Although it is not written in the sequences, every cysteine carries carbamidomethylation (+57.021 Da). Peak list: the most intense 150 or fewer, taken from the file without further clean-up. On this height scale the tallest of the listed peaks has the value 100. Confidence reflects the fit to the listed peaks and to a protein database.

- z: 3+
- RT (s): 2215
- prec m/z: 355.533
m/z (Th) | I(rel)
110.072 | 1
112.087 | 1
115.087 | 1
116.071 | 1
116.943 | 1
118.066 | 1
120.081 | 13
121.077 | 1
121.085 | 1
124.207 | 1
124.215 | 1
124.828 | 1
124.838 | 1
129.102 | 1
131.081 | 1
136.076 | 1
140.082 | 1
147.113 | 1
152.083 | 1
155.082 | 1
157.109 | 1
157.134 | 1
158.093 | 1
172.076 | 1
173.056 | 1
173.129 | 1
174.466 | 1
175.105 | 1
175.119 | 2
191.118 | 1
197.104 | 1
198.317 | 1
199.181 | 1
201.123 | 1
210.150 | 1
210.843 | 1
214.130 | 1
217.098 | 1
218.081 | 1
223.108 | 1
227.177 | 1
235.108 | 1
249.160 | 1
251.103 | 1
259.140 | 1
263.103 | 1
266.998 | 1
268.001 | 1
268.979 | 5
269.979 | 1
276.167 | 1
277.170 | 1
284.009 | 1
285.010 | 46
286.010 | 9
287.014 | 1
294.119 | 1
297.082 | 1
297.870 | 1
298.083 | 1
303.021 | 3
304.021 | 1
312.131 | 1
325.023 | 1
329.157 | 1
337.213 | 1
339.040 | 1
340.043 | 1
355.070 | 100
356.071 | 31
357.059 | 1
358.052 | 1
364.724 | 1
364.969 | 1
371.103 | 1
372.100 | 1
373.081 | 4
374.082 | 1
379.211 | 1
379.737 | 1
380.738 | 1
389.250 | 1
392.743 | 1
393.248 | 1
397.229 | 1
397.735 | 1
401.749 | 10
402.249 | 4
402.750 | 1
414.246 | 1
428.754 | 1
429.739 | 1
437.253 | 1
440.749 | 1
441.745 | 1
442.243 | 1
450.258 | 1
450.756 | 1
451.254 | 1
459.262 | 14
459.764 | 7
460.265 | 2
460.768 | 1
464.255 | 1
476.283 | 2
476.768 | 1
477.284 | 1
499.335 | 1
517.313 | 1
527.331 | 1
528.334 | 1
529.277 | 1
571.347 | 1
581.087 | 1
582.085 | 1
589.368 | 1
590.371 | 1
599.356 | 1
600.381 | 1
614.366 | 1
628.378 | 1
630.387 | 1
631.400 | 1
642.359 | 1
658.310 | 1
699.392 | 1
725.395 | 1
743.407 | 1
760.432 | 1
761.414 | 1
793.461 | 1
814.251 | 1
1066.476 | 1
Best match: FDGRISITR (firm)
Modified residues: none | Molecular formula: C46H77N15O14 | Cleavages seen: 8 of 8
What each peak is: y8²⁺ 459.262, Imm-F 120.081, y7²⁺ 401.749, y8²⁺+i 459.764, y7²⁺+i 402.249, y4 476.283, y1 175.119, y8²⁺+2i 460.265, y5 589.368, y7²⁺+2i 402.750, Imm-F+i 121.085, y8-H2O²⁺ 450.258, y8-H2O²⁺+i 450.756, y3 389.250, y2 276.167, y5+i 590.371, a2 235.108, y1-NH3 158.093, y4+i 477.284, y2-NH3 259.140, int DGR 329.157, y8²⁺+3i 460.768, int GRIS 414.246, Imm-R-NH3 112.087, y8-H2O²⁺+2i 451.254, y6-NH3²⁺ 364.724, y7-H2O²⁺ 392.743, b2 263.103, int GR 214.130, y7-H2O²⁺+i 393.248, int IS-CO 173.129, int DG 173.056, int IS 201.123, int DGRI 442.243, y6³⁺ 249.160, y2+i 277.170, y1-H2O 157.109

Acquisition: The specimen is from Homo sapiens. The peptides come from proteins digested with trypsin. For these spectra the fragmentation method was HCD.